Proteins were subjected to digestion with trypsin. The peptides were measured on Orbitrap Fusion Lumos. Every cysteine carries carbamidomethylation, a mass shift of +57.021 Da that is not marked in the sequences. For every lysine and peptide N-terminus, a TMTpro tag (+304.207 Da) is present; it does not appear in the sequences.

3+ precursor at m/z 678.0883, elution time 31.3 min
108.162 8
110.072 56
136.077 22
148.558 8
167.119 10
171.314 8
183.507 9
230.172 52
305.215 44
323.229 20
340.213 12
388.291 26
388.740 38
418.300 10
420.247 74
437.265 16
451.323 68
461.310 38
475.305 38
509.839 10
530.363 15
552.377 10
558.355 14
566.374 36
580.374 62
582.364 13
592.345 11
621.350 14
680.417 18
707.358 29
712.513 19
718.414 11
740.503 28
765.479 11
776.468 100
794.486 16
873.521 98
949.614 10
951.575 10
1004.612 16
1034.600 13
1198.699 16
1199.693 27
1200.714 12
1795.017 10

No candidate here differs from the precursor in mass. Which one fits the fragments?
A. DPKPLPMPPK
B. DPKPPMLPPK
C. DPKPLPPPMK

Answer: C (DPKPLPPPMK). Number of matched b and y ions: 9 for A, 4 for B and 11 for C.

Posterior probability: 99%
Peak assignments: 305.215: cleaved tag | 340.213: y(3)(2+) | 388.740: y(4)(2+) | 420.247: b(1) | 437.265: y(5)(2+) | 451.323: y(1) | 475.305: b(3)(2+) | 530.363: int(PK) | 580.374: b(5)(2+) | 582.364: y(2) | 740.503: int(PKPL) | 776.468: y(4) | 873.521: y(5) | 949.614: b(3)